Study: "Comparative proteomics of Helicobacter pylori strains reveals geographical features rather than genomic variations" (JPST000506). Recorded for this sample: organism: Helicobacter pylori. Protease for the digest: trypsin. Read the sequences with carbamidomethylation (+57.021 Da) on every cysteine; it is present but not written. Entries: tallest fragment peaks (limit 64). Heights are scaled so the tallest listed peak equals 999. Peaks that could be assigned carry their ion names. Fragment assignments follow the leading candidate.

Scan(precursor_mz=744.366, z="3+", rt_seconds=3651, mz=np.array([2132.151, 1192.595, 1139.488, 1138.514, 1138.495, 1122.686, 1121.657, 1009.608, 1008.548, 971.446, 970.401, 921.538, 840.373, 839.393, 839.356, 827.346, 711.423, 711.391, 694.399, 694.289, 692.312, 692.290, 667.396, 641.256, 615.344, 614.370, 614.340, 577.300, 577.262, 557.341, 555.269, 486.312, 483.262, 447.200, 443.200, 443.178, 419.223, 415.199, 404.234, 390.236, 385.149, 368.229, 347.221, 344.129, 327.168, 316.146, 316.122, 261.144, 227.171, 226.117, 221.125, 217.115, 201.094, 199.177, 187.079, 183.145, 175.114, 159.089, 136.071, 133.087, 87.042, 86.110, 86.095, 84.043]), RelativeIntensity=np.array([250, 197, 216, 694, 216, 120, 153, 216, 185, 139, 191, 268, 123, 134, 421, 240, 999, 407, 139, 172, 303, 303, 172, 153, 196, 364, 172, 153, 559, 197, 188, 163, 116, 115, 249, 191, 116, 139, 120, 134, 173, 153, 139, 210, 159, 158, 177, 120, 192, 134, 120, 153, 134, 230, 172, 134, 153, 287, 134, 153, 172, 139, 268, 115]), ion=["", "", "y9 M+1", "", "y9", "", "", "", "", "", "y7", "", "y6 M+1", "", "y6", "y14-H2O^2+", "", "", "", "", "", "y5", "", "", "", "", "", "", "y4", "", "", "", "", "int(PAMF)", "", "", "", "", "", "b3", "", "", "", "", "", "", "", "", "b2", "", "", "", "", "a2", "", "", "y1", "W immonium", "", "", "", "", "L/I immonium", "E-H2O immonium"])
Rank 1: IIYLGSFAEVPAMFN[+0.9840]TWDR
Assignment confidence: very likely
Chemical formula: C105H151N23O29S
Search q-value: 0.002
Precursor neutral mass: 2230.076 Da
Residues the ladder does not order: L4-V10, P11-A12, T16-D18